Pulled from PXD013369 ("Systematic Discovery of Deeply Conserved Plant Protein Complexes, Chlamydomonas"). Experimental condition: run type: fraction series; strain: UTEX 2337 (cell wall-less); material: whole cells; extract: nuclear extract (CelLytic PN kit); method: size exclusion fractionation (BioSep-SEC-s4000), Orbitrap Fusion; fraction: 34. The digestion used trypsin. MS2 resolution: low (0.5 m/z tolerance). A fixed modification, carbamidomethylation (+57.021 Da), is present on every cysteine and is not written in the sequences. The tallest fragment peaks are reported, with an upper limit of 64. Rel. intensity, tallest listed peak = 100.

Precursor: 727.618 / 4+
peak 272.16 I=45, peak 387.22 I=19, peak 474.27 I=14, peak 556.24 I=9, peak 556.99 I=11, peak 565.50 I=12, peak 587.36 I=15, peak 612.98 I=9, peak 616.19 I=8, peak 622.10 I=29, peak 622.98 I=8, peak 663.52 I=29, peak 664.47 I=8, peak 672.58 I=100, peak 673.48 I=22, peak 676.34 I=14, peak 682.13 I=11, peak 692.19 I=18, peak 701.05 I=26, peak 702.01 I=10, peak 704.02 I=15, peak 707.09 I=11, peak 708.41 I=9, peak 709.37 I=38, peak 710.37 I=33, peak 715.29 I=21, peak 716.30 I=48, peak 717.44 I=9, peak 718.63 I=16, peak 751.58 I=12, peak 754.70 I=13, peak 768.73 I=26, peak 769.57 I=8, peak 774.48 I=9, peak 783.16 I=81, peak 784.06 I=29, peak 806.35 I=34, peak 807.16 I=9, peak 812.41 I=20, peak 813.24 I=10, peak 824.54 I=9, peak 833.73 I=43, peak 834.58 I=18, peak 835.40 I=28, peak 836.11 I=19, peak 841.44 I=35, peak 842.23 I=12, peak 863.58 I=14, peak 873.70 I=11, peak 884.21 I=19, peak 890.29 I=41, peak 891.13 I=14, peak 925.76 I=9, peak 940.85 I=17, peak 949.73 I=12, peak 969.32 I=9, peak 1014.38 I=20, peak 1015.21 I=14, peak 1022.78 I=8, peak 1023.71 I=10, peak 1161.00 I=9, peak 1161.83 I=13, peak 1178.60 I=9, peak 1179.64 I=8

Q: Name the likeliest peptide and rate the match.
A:
1. THLACAGLFSALTGTPSVLFFELSDPR (high)

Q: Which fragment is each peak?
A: 272.16 = y2; 387.22 = y3; 474.27 = y4; 565.50 = b11^2+; 587.36 = y5; 622.10 = b12^2+; 663.52 = b13-H2O^2+; 672.58 = b13^2+; 701.05 = b14^2+; 704.02 = y12^2+; 716.30 = y6; 717.44 = y6 iso1; 751.58 = b15^2+; 754.70 = y13^2+; 783.16 = y14^2+; 806.35 = b8-H2O; 807.16 = b8-H2O iso1; 824.54 = b8 or y15-H2O^2+; 833.73 = y15^2+; 863.58 = y7; 890.29 = y16^2+; 925.76 = y17^2+; 949.73 = b19^2+; 969.32 = y18^2+; 1161.00 = b22^2+